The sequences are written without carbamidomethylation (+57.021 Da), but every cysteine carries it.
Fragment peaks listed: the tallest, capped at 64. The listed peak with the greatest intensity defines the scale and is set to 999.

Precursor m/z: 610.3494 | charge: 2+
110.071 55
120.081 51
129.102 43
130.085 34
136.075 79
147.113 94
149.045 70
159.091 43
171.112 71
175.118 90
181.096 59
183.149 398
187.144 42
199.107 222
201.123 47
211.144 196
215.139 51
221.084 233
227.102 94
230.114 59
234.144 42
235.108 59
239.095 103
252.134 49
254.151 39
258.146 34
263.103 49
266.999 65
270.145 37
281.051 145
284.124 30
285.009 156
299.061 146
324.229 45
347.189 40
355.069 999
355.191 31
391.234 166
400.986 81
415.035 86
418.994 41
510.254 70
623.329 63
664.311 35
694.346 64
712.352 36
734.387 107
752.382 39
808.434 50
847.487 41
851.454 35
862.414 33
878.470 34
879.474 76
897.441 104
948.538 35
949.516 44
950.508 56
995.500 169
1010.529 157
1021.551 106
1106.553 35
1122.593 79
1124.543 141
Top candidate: ASLTLETIPFK 90%
PTMs: none
Elemental formula: C57H94N12O17
Calculated monoisotopic mass: 1218.6860 Da
Mass error: -1.4 ppm
Intensity explained: 9%
Bonds covered: 4 of 10
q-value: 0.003
Species: Bos taurus
Neutral mass: 1218.684 Da
Order taken from the database: A1-L3, L5-I8, P9-F10
Fragment assignments: 120.081 immonium F | 129.102 y1-18 | 130.085 y1-17 | 147.113 y1 | 254.151 b3-18 | 355.191 b4-18 | 391.234 y3 | 847.487 y7 | 948.538 y8

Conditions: The sample was taken from Bos taurus. Rumen epithelium ground in liquid nitrogen, lysed in urea buffer, reduced, alkylated, acetone precipitated, trypsin digested and C18 desalted. Label-free nanoLC-MS/MS on a C18 column with a Q Exactive HF, data-dependent top-40 HCD. Sample conditions: strain: Holstein; material: rumen epithelium. Peptides were generated by digestion with trypsin. Fragmentation: HCD; instrument: Q Exactive HF.